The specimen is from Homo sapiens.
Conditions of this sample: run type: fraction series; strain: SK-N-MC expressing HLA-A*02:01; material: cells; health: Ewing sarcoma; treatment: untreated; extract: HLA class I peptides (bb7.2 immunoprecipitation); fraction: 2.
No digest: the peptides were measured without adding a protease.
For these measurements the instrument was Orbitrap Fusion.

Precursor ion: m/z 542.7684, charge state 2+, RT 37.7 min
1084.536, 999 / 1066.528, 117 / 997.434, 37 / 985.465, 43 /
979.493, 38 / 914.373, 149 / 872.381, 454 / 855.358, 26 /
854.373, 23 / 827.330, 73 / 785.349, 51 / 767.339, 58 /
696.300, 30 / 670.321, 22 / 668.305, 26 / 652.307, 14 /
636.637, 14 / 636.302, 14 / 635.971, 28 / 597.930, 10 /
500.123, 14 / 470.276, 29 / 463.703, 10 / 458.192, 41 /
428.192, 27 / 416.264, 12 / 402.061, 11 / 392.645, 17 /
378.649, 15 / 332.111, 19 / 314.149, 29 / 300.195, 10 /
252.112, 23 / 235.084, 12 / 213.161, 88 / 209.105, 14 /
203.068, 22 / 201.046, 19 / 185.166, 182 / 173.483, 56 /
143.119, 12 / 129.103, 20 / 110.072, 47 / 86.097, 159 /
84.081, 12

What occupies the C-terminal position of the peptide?
Serine, i.e. S.

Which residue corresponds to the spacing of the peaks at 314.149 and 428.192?
Gap: 114.043 | Match: asparagine (N) | Residue mass: 114.043

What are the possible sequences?
1) VLSDELNHAS [99%]

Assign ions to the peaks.
m/z 314.149: y3
m/z 428.192: y4
m/z 670.321: y6
m/z 785.349: y7
m/z 872.381: y8
m/z 985.465: y9
m/z 213.161: b2
m/z 300.195: b3
m/z 979.493: b9
m/z 652.307: y6-H2O
m/z 767.339: y7-H2O
m/z 854.373: y8-H2O
m/z 855.358: y8-NH3
m/z 185.166: a2
m/z 1084.536: p
m/z 203.068: SD internal
m/z 209.105: HA internal
m/z 252.112: NH internal
m/z 332.111: SDE internal
m/z 86.097: imm L/I
m/z 110.072: imm H

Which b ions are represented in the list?
b2, b3 and b9.

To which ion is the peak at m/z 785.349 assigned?
mz=785.349; ion=y7; description=the last 7 residues (DELNHAS), charge 1+